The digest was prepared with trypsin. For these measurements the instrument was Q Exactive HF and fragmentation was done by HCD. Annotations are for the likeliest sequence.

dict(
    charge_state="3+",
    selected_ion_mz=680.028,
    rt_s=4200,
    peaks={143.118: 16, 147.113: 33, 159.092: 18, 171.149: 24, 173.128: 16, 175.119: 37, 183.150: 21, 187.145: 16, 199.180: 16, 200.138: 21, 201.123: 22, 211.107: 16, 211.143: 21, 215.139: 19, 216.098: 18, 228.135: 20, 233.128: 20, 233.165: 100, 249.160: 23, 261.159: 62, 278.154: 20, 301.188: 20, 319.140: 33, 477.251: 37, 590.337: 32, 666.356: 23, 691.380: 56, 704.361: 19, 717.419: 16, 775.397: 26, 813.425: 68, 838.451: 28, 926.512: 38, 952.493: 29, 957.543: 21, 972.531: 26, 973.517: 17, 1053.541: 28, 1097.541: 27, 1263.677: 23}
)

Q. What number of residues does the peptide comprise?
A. Residue count: 19.

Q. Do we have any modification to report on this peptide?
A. No, there is none to report.

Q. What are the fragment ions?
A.
147.113,y1 +K
278.154,y2 +M
477.251,y4 +AQ
590.337,y5 +I
691.380,y6 +T
838.451,y7 +F
952.493,y8 +N
1053.541,y9 +T
1263.677,y11 +PL
261.159,b2 +FL
704.361,b7
775.397,b8 +A
233.165,a2
183.150,int(PL-CO)
187.145,int(LT-CO)
211.143,int(PL)
215.139,int(LT)
216.098,int(TN)
228.135,int(VGA)

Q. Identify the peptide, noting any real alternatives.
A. FLVGASEAPLTNFTIAQMK
Reliability: 0.99

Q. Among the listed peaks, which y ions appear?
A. y1, y2, y4, y5, y6, y7, y8, y9 and y11.

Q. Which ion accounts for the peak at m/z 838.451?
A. The signal at m/z 838.451 is annotated y7: the last 7 residues (FTIAQMK), charge 1+.

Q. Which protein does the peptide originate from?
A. 3-oxoacyl-(Acyl-carrier-protein) synthase (SAMN05192545_3709, A0ABY0UZ63, Maribacter dokdonensis), residues 179 to 197; it is shared, with other genes numbering 1.